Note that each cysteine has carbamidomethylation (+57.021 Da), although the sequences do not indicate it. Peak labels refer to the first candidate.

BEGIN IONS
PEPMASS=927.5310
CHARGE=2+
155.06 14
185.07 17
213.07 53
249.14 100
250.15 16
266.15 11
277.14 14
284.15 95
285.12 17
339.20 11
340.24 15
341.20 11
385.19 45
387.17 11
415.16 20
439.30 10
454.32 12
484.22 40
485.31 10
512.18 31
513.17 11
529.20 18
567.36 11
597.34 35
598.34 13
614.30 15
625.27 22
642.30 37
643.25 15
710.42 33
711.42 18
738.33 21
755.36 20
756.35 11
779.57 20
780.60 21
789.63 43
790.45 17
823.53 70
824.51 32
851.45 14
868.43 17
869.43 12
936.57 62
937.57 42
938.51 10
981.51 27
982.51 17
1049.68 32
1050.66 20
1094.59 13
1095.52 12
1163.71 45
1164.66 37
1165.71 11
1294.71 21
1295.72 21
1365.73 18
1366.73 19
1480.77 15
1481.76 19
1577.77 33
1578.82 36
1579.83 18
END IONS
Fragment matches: {"y1": 155.06, "y2": 284.15, "y3": 385.19, "y4": 484.22, "y5": 597.34, "y6": 710.42, "y7": 823.53, "y8": 936.57, "y9": 1049.68, "y10": 1163.71, "y11": 1294.71, "y12": 1365.73, "y13": 1480.77, "y14": 1577.77, "y14²⁺": 789.63, "b2": 277.14, "y2-H2O": 266.15, "y14-H2O²⁺": 780.60, "a2": 249.14, "y4+i": 485.31, "y5+i": 598.34, "y6+i": 711.42, "y7+i": 824.51, "y8+i": 937.57, "y9+i": 1050.66, "y10+i": 1164.66, "y12+i": 1366.73, "y14+i": 1578.82}
Ranking:
  YIPDAMNLILLLVTEK[Label:13C(6)15N(2)] (confident)
PTMs: a heavy SILAC label on K16; Monoisotopic mass: 1853.0464 Da; Precursor mass error: +0.6 ppm; Protein match: Leucine-rich PPR motif-containing protein, mitochondrial (LRPPRC, P42704); Taxon: Homo sapiens; Neutral mass: 1853.047 Da; Residues whose order the peaks leave open: Y1-I2

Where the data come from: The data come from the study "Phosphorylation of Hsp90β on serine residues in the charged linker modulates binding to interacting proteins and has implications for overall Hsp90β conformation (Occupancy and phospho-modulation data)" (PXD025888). The sample material stems from Homo sapiens. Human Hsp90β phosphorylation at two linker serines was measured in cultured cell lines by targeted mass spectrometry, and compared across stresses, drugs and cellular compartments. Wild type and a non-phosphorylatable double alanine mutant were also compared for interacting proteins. Recorded on Orbitrap Fusion. Expect fragment mass errors of up to 0.5 m/z.